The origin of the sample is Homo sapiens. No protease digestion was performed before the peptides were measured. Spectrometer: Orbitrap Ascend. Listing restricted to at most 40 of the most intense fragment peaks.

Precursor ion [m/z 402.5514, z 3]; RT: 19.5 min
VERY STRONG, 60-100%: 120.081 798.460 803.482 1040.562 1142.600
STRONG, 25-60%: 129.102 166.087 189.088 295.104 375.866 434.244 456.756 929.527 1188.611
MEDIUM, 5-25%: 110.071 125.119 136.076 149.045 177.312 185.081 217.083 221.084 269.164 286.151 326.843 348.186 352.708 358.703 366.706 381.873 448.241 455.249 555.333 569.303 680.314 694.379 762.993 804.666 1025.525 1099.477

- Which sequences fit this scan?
  REIRKDNQF (0.98)

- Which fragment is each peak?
  166.09 → y1
286.15 → b2
555.33 → b4
798.46 → b6
456.76 → b7++
1040.56 → b8
269.16 → b4-H2O++
448.24 → b7-NH3++
120.08 → imm F

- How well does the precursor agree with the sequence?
  Theoretical m/z = 402.5510, thus error = +0.9 ppm.

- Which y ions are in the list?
  y1.